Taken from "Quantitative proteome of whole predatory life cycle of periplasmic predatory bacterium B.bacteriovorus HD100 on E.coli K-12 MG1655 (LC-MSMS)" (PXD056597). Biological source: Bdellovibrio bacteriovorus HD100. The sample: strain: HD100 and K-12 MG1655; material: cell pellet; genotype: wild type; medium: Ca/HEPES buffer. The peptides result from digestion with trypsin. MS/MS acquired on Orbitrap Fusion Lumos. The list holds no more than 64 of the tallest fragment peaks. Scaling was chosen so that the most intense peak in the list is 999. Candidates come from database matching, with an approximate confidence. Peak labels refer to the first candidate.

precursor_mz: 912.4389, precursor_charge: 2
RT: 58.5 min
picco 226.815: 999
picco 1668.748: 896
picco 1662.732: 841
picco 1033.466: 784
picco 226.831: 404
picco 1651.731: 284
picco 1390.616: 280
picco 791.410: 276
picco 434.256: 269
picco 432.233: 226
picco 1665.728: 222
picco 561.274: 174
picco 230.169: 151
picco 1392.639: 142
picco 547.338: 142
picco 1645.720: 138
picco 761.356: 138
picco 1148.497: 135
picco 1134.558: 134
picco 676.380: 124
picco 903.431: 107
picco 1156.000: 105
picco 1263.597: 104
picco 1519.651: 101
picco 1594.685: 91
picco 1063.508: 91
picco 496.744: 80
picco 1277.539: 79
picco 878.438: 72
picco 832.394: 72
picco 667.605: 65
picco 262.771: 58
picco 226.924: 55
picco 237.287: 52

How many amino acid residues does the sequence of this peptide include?
The peptide is 13 residues long.

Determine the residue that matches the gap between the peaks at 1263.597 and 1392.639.
With a residue mass of 129.043, glutamate (E) matches the gap of 129.042.

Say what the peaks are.
432.23,y3
561.27,y4
761.36,y6
832.39,y7
1033.47,y9
1148.50,y10
1277.54,y11
1390.62,y12
434.26,b1
547.34,b2
676.38,b3
791.41,b4
878.44,b5
1063.51,b7
1134.56,b8
1263.60,b9
1392.64,b10
903.43,parent-H2O 2+

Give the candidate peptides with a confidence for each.
[+304.2071]-ELEDSNAAEEWAR [high]

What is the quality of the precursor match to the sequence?
The deviation from the calculated m/z of 912.4402 is -1.4 ppm.

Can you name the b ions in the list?
b1, b2, b3, b4, b5, b7, b8, b9 and b10.

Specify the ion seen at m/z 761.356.
That's y6 at m/z 761.356, in other words the last 6 residues (AEEWAR), charge 1+.

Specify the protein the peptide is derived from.
Isopentenyl-diphosphate delta-isomerase (fni, Q6MMK2), residues 107 to 119.